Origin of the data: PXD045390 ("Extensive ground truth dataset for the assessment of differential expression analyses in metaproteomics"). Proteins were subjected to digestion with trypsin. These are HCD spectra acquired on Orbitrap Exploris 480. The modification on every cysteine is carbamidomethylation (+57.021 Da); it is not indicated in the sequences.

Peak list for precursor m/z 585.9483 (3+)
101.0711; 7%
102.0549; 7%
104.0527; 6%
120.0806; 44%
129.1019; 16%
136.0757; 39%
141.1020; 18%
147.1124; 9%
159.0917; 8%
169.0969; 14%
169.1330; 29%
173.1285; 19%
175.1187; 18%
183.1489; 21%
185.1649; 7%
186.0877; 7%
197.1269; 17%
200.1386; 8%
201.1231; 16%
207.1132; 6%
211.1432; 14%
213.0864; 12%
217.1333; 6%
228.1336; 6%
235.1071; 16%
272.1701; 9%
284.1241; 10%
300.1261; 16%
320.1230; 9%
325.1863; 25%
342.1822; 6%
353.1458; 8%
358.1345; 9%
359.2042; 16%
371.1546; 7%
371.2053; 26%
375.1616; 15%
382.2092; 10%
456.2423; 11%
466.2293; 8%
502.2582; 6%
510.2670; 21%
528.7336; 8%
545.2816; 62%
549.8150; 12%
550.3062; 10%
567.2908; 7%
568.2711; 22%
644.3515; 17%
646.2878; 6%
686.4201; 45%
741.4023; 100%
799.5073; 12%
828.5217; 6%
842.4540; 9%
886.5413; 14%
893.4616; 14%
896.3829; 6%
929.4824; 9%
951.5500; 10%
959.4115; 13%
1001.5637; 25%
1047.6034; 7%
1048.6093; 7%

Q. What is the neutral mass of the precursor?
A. 1754.823 Da. Working: subtract the proton mass 1.00728 from the m/z, then multiply by 3.

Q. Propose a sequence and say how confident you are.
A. ISFGDGSYSTPVWSPR
ID confidence: 99%
Other possibilities: none in contention

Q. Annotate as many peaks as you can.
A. imm. F 120.0806, imm. Y 136.0757, imm. W 159.0917, internal PV-CO 169.1330, a2+ 173.1285, y1+ 175.1187, internal PV 197.1269, b2+ 201.1231, internal SF-CO 207.1132, internal SF 235.1071, y2+ 272.1701, internal FGD 320.1230, y3+ 359.2042, y6++ 371.2053, y8-H2O++ 456.2423, y4+ 545.2816, internal PVWSP 567.2908, y5+ 644.3515, b7-H2O+ 646.2878, y6+ 741.4023, y7+ 842.4540, b9-H2O+ 896.3829, y8+ 929.4824

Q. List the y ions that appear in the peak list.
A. y1, y2, y3, y4, y5, y6, y7 and y8.

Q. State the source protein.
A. Tol-Pal system protein TolB (tolB, Q1MC72, Rhizobium johnstonii), residues 330 to 345 (not unique: other genes encoding it, 1).

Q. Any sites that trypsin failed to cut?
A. The peptide contains none.